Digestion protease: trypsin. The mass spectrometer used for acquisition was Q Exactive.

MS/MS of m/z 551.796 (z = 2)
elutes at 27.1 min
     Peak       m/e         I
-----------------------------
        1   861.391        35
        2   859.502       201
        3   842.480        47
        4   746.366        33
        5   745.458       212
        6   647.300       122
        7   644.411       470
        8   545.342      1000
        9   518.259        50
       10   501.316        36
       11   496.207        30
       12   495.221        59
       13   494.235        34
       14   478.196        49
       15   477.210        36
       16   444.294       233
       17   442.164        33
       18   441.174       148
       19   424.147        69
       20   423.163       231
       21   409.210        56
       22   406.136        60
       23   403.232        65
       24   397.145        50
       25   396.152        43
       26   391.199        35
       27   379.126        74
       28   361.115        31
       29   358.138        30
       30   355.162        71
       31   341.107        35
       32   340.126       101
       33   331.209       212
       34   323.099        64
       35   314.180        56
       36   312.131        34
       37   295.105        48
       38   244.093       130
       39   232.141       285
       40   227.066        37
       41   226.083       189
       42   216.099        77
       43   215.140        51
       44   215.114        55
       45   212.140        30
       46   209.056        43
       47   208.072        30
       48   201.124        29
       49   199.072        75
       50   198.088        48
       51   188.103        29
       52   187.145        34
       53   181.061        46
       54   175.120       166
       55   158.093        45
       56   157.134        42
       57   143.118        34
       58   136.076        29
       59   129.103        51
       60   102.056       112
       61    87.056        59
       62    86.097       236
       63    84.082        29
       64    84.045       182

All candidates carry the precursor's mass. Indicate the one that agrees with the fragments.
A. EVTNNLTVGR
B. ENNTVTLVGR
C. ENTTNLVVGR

B - ENNTVTLVGR.

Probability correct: 99%
Fragment ions:
| m/z | ion |
|---|---|
| 84.045 | immonium E-H2O |
| 86.097 | immonium L/I |
| 87.056 | immonium N |
| 102.056 | a1 |
| 158.093 | y1-NH3 |
| 175.120 | y1 |
| 187.145 | internal TL-CO |
| 201.124 | internal TV |
| 215.114 | y2-NH3 |
| 215.140 | internal TL |
| 216.099 | a2 |
| 226.083 | b2-H2O |
| 227.066 | b2-NH3 |
| 232.141 | y2 |
| 244.093 | b2 |
| 314.180 | y3-NH3 |
| 331.209 | y3 |
| 340.126 | b3-H2O |
| 341.107 | b3-NH3 |
| 358.138 | b3 |
| 441.174 | b4-H2O |
| 444.294 | y4 |
| 545.342 | y5 |
| 644.411 | y6 |
| 745.458 | y7 |
| 842.480 | y8-NH3 |
| 859.502 | y8 |